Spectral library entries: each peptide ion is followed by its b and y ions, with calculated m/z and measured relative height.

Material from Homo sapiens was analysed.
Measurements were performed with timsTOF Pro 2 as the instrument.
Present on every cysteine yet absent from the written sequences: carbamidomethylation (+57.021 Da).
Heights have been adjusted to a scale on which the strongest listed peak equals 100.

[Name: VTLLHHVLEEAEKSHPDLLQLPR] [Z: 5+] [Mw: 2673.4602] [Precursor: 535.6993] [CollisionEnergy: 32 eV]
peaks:
• 385.256;10 (y(3))
• 513.314;62 (y(4))
• 521.806;27 (b(9)(2+))
• 564.350;55 (b(5))
• 588.330;36 (y(10)(2+))
• 626.398;86 (y(5))
• 701.409;71 (b(6))
• 716.899;36 (y(12)(2+))
• 739.482;100 (y(6))
• 854.509;64 (y(7))
• 862.460;33 (b(15)(2+))
• 881.460;56 (y(15)(2+))
• 910.986;54 (b(16)(2+))
• 938.002;56 (y(16)(2+))
• 951.562;83 (y(8))
• 1088.621;18 (y(9))
• 1175.653;39 (y(10))

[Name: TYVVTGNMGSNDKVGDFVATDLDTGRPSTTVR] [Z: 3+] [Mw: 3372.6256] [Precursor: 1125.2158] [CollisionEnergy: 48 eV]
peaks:
• 265.118;58 (b(2))
• 364.187;43 (b(3))
• 463.255;53 (b(4))
• 487.773;72 (y(9)(2+))
• 564.303;39 (b(5))
• 601.828;38 (y(11)(2+))
• 659.341;68 (y(12)(2+))
• 660.367;53 (y(6))
• 866.408;62 (b(8))
• 868.452;54 (y(16)(2+))
• 923.429;97 (b(9))
• 925.966;57 (y(17)(2+))
• 974.538;46 (y(9))
• 978.462;72 (b(19)(2+))
• 1004.011;19 (y(19)(2+))
• 1010.461;35 (b(10))
• 1125.572;100 (y(21)(2+))
• 1182.593;40 (y(22)(2+))
• 1202.649;41 (y(11))
• 1254.620;59 (y(24)(2+))
• 1377.162;54 (y(26)(2+))
• 1405.672;54 (y(27)(2+))
• 1406.166;30 (b(27)(2+))
• 1456.196;78 (y(28)(2+))
• 1638.743;41 (b(16))

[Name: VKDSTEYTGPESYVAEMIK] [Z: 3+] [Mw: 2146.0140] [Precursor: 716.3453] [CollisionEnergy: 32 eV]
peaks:
• 260.197;32 (y(2))
• 343.198;29 (b(3))
• 391.237;46 (y(3))
• 427.228;33 (y(7)(2+))
• 462.719;31 (b(8)(2+))
• 520.280;34 (y(4))
• 531.277;18 (b(5))
• 583.792;63 (y(10)(2+))
• 591.317;56 (y(5))
• 604.278;30 (b(11)(2+))
• 612.302;53 (y(11)(2+))
• 647.794;49 (b(12)(2+))
• 660.320;100 (b(6))
• 662.826;35 (y(12)(2+))
• 690.385;73 (y(6))
• 744.358;34 (y(13)(2+))
• 778.859;30 (b(14)(2+))
• 823.383;41 (b(7))
• 853.449;32 (y(7))
• 859.403;28 (y(15)(2+))
• 924.431;55 (b(8))
• 940.481;87 (y(8))
• 944.419;29 (b(17)(2+))
• 981.452;78 (b(9))
• 1000.961;32 (b(18)(2+))
• 1024.480;28 (y(18)(2+))
• 1069.523;75 (y(9))
• 1078.505;23 (b(10))
• 1166.576;25 (y(10))
• 1207.548;10 (b(11))
• 1223.598;16 (y(11))
• 1294.580;21 (b(12))
• 1324.645;5 (y(12))

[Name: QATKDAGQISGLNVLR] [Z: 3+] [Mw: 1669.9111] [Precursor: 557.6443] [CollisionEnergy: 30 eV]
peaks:
• 288.203;14 (y(2))
• 387.271;26 (y(3))
• 429.246;30 (b(4))
• 436.272;21 (y(8)(2+))
• 457.241;27 (b(9)(2+))
• 500.757;34 (b(10)(2+))
• 501.314;71 (y(4))
• 544.273;21 (b(5))
• 614.398;40 (y(5))
• 615.310;19 (b(6))
• 671.420;53 (y(6))
• 672.331;15 (b(7))
• 736.415;22 (y(14)(2+))
• 758.452;100 (y(7))
• 771.934;12 (y(15)(2+))
• 800.390;20 (b(8))
• 871.536;12 (y(8))
• 913.474;15 (b(9))
• 999.595;21 (y(9))
• 1056.616;21 (y(10))
• 1057.527;9 (b(11))
• 1127.653;4 (y(11))
• 1242.680;21 (y(12))

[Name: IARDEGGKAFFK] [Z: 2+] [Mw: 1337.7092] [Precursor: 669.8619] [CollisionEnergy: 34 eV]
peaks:
• 294.181;89 (y(2))
• 441.250;100 (y(3))
• 456.257;43 (b(4))
• 512.287;28 (y(4))
• 585.299;46 (b(5))
• 640.382;9 (y(5))
• 642.321;51 (b(6))
• 697.403;32 (y(6))
• 699.342;44 (b(7))
• 754.425;49 (y(7))
• 827.437;37 (b(8))
• 883.467;34 (y(8))
• 898.474;36 (b(9))
• 998.494;6 (y(9))
• 1045.542;46 (b(10))
• 1192.611;25 (b(11))

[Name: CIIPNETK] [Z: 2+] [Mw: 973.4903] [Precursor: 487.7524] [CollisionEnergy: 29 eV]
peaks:
• 248.160;20 (y(2))
• 274.122;29 (b(2))
• 377.203;28 (y(3))
• 387.206;3 (b(3))
• 484.259;8 (b(4))
• 491.246;24 (y(4))
• 588.299;100 (y(5))
• 701.383;37 (y(6))
• 814.467;16 (y(7))

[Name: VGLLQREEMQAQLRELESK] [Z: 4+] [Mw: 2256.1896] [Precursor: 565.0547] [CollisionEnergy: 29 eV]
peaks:
• 234.145;93 (y(2))
• 270.181;25 (b(3))
• 363.187;59 (y(3))
• 383.265;75 (b(4))
• 476.271;55 (y(4))
• 501.783;40 (y(8)(2+))
• 537.301;100 (y(9)(2+))
• 605.314;36 (y(5))
• 731.372;83 (y(12)(2+))
• 795.893;62 (y(13)(2+))
• 796.468;8 (b(7))
• 873.944;99 (y(14)(2+))
• 874.499;88 (y(7))
• 937.973;42 (y(15)(2+))
• 994.515;30 (y(16)(2+))
• 1002.558;44 (y(8))
• 1056.551;40 (b(9))
• 1079.568;7 (y(18)(2+))
• 1201.654;49 (y(10))

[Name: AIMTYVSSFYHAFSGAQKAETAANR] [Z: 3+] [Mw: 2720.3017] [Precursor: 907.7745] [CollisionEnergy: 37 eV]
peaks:
• 417.217;21 (b(4))
• 532.284;27 (y(5))
• 580.280;24 (b(5))
• 602.307;37 (y(12)(2+))
• 661.326;21 (y(6))
• 675.842;44 (y(13)(2+))
• 679.348;11 (b(6))
• 711.360;53 (y(14)(2+))
• 732.363;48 (y(7))
• 766.380;20 (b(7))
• 779.890;23 (y(15)(2+))
• 860.458;30 (y(8))
• 861.421;24 (y(16)(2+))
• 934.956;46 (y(17)(2+))
• 978.472;46 (y(18)(2+))
• 988.517;16 (y(9))
• 995.480;47 (b(18)(2+))
• 1021.988;100 (y(19)(2+))
• 1030.999;24 (b(19)(2+))
• 1059.554;31 (y(10))
• 1071.522;83 (y(20)(2+))
• 1153.053;22 (y(21)(2+))
• 1203.577;32 (y(22)(2+))
• 1203.608;25 (y(12))
• 1269.098;18 (y(23)(2+))
• 1421.713;18 (y(14))

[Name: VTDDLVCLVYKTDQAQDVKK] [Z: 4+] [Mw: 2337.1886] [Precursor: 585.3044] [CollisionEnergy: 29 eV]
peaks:
• 275.208;64 (y(2))
• 374.276;53 (y(3))
• 431.177;45 (b(4))
• 489.303;38 (y(4))
• 544.261;100 (b(5))
• 580.817;79 (y(10)(2+))
• 617.362;25 (y(5))
• 653.839;41 (b(11)(2+))
• 662.349;36 (y(11)(2+))
• 688.399;27 (y(6))
• 711.883;76 (y(12)(2+))
• 768.425;95 (y(13)(2+))
• 816.457;40 (y(7))
• 848.440;51 (y(14)(2+))
• 897.975;42 (y(15)(2+))
• 931.484;37 (y(8))
• 954.517;38 (y(16)(2+))
• 1012.030;42 (y(17)(2+))
• 1032.532;28 (y(9))
• 1160.627;36 (y(10))
• 1323.690;37 (y(11))

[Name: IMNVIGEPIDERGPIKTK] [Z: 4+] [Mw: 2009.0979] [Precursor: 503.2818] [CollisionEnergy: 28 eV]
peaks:
• 245.132;20 (b(2))
• 248.160;50 (y(2))
• 359.175;27 (b(3))
• 376.255;24 (y(3))
• 458.243;25 (b(4))
• 464.782;30 (y(8)(2+))
• 522.296;100 (y(9)(2+))
• 571.327;21 (b(5))
• 578.838;40 (y(10)(2+))
• 627.364;28 (y(11)(2+))
• 628.349;43 (b(6))
• 643.414;4 (y(6))
• 691.886;19 (y(12)(2+))
• 720.396;28 (y(13)(2+))
• 757.391;40 (b(7))
• 776.938;38 (y(14)(2+))
• 799.515;28 (y(7))
• 928.557;16 (y(8))
• 967.528;9 (b(9))
• 1082.555;8 (b(10))
• 1156.668;24 (y(10))
• 1253.721;24 (y(11))

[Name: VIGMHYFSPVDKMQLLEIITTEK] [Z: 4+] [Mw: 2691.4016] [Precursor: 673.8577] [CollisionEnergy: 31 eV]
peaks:
• 270.181;14 (b(3))
• 377.203;16 (y(3))
• 478.251;23 (y(4))
• 538.281;14 (b(5))
• 591.335;100 (y(5))
• 594.348;35 (y(10)(2+))
• 701.344;19 (b(6))
• 704.419;75 (y(6))
• 723.915;28 (y(12)(2+))
• 781.429;48 (y(13)(2+))
• 817.397;20 (b(14)(2+))
• 830.963;15 (y(14)(2+))
• 833.461;56 (y(7))
• 848.412;12 (b(7))
• 873.939;30 (b(15)(2+))
• 879.490;40 (y(15)(2+))
• 923.006;26 (y(16)(2+))
• 930.481;12 (b(16)(2+))
• 935.444;16 (b(8))
• 946.546;45 (y(8))
• 995.002;26 (b(17)(2+))
• 996.540;38 (y(17)(2+))
• 1032.497;15 (b(9))
• 1051.544;16 (b(18)(2+))
• 1059.630;31 (y(9))
• 1078.071;13 (y(18)(2+))
• 1131.566;19 (b(10))
• 1146.601;8 (y(19)(2+))
• 1187.688;20 (y(10))
• 1246.593;15 (b(11))
• 1318.729;3 (y(11))